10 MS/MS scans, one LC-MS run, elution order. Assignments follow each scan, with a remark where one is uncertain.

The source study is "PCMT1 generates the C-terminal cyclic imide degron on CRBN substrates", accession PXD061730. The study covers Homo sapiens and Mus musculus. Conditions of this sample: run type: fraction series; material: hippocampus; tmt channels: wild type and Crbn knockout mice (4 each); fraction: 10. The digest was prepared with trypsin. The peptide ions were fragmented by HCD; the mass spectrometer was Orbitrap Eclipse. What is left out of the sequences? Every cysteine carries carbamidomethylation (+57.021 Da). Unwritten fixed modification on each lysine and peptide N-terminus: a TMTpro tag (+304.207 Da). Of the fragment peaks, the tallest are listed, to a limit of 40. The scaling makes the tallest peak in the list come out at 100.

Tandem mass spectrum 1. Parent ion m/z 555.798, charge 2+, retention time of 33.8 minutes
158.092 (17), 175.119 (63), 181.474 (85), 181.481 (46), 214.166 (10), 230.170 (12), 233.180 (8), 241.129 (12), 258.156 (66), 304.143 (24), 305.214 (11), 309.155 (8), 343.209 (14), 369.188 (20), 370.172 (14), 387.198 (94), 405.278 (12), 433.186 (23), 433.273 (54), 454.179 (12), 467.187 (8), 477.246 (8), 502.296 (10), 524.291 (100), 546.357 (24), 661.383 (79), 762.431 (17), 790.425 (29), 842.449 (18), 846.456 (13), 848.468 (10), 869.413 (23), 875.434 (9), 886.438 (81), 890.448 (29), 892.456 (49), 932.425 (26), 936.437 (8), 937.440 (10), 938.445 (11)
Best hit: unidentified

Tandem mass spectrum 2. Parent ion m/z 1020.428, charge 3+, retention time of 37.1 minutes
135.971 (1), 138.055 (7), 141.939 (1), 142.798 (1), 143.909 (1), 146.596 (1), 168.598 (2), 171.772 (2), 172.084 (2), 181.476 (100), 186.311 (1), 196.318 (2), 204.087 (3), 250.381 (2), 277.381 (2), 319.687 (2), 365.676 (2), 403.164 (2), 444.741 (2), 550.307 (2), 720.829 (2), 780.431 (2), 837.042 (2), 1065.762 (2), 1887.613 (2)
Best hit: no confident match

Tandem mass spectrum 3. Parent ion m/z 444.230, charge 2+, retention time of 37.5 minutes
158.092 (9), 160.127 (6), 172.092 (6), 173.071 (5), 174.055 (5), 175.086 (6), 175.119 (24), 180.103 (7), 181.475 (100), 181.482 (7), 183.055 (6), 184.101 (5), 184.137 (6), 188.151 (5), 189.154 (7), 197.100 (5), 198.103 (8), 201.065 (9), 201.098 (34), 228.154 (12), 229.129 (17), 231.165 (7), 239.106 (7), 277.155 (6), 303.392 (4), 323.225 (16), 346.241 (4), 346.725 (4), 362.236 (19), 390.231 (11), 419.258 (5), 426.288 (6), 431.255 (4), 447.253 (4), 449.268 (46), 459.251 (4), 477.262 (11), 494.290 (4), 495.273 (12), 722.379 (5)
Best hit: no confident match

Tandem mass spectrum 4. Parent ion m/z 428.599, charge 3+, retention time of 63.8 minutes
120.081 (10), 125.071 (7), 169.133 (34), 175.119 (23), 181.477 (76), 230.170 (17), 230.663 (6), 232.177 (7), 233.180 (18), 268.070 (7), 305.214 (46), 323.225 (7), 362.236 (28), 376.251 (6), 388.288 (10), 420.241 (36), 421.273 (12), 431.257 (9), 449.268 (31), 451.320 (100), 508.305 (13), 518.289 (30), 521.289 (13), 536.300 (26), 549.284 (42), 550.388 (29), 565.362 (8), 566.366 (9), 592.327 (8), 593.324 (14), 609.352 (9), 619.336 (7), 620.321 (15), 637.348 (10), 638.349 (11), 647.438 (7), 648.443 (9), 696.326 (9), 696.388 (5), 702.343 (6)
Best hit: GSSTPVK
Certainty: 90%
Elemental formula: C44[13C]14H100N10[15N]4O17
Theoretical neutral mass: 1282.7742 Da
Bond coverage: 6 of 6
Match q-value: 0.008
Order not fixed by the main ion series: none
Peak identities:
- whole tag, 305.214
- b1, 362.236
- a2, 421.273
- b2-H2O, 431.257
- b2, 449.268
- y1, 451.320
- a3, 508.305
- b3-H2O, 518.289
- b3, 536.300
- y2, 550.388
- a4, 609.352
- b4-H2O, 619.336
- b4, 637.348
- y3, 647.438

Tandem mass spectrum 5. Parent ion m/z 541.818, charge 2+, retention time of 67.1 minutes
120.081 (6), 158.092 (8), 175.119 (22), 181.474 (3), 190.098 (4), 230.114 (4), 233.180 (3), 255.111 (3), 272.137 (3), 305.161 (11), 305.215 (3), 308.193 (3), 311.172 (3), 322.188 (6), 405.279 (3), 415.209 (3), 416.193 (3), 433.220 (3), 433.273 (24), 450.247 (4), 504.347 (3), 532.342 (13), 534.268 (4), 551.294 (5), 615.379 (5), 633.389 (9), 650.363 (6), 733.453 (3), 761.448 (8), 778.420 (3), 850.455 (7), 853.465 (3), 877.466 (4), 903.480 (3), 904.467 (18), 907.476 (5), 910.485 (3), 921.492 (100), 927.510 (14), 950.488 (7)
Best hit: QISAGFR
Certainty: 55%
Peak identities:
- immonium F, 120.081
- y1-NH3, 158.092
- y1, 175.119
- y2-NH3, 305.161
- whole tag, 305.215
- y2, 322.188
- a1, 405.279
- y4-NH3, 433.220
- b1, 433.273
- y4, 450.247
- b3-H2O, 615.379
- b3, 633.389
- y6, 650.363
- a5, 733.453
- b5, 761.448

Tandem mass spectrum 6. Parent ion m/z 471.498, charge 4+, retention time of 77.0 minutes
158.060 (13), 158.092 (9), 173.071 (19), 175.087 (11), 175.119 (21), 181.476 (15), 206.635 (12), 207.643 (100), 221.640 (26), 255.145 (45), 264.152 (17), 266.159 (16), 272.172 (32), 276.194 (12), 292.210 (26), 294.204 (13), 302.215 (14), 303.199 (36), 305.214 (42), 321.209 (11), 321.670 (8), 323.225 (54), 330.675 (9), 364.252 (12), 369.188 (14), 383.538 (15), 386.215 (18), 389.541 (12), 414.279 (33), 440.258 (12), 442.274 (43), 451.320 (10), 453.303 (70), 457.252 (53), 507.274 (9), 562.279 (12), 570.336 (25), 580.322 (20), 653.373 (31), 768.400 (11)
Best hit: unassigned

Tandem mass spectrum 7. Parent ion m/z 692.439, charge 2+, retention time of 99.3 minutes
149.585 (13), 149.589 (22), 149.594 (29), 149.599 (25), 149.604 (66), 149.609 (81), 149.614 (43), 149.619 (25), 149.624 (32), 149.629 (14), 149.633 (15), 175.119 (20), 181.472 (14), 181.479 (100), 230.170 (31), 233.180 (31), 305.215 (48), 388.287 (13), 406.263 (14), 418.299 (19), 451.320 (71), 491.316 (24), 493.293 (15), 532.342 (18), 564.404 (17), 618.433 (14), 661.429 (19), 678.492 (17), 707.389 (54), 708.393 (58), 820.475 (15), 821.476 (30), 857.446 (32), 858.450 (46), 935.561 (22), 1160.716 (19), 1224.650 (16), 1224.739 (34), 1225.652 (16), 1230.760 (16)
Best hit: TSVDIIK
Certainty: 65%
Alternatives: TSVDILK (confidence 5%)
Peak identities for the first candidate:
- whole tag, 305.215
- b1, 406.263
- y1, 451.320
- b2, 493.293
- y2, 564.404
- b4, 707.389
- b5, 820.475

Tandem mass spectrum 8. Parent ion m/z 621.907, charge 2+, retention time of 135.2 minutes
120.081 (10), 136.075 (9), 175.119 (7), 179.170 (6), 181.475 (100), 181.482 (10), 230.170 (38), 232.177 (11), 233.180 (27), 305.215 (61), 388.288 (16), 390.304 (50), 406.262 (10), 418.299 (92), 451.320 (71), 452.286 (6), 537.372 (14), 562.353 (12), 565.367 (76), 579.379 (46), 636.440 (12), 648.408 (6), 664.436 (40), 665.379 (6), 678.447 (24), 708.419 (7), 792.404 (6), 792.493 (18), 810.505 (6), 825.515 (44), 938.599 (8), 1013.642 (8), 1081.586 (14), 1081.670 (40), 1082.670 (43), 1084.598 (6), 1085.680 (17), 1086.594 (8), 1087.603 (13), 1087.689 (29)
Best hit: none found

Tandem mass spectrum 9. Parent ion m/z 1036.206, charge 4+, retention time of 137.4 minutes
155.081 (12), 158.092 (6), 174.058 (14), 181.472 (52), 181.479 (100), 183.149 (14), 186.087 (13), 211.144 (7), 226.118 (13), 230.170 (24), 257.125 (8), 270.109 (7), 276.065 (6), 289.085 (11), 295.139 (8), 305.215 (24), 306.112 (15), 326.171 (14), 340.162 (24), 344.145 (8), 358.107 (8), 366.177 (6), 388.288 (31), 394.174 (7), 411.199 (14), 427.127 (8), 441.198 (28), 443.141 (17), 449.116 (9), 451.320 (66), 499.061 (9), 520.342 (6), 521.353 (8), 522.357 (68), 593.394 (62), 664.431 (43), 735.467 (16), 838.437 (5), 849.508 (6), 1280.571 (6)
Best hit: no reliable match

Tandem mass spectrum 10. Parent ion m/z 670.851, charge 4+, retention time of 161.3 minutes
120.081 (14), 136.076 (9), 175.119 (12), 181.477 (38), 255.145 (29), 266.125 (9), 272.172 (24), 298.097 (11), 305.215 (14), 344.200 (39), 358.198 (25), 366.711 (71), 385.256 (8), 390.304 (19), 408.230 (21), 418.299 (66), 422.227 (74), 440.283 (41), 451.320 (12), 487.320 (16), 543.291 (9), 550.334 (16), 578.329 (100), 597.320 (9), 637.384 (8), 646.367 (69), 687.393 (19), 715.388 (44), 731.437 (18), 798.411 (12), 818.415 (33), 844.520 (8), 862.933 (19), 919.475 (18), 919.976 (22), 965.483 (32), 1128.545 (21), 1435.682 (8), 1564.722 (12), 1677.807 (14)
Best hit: unknown